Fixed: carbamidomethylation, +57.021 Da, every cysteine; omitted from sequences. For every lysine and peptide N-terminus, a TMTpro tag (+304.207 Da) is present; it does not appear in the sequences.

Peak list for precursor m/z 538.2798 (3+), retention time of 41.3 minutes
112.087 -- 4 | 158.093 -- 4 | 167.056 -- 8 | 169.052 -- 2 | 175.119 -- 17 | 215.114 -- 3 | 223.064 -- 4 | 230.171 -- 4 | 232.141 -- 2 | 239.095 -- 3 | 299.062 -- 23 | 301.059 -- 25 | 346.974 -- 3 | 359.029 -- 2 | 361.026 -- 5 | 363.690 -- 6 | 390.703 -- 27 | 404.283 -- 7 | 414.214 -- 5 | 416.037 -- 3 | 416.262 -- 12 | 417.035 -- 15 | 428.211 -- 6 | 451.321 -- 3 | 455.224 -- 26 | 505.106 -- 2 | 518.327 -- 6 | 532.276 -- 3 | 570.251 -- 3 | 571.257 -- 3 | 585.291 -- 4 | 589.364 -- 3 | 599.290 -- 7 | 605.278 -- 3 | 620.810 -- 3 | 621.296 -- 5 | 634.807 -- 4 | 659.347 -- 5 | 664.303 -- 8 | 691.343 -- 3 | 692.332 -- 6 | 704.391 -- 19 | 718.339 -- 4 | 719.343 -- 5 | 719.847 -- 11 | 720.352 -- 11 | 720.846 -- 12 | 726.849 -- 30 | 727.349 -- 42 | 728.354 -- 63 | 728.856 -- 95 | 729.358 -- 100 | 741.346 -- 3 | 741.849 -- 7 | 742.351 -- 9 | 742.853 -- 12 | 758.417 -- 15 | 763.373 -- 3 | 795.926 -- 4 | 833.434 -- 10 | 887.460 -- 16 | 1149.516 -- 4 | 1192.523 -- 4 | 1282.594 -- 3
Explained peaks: y1 at 175.119, y2 at 232.141, y4 at 416.262, y7 at 659.347, y8 at 758.417, y9(2+) at 455.224, y12(2+) at 605.278, b1 at 404.283, b2 at 518.327, b3 at 589.364, b4 at 704.391, y1-NH3 at 158.093, y2-NH3 at 215.114, y12-NH3 at 1192.523, precursor-H2O(3+) at 532.276, imm(R-NH3) at 112.087
Candidate peptides: {"VNADEVGGEALGR plus a sodium ion in place of a proton (+21.982 Da), site not determined": "90%"}
Observed mass: 1611.818 Da

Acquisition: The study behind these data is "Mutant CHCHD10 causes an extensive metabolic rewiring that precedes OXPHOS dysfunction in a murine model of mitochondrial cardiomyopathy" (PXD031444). Species: Mus musculus. Sample details: material: heart. The proteins had been digested by trypsin. Measured on Orbitrap Fusion Lumos (HCD).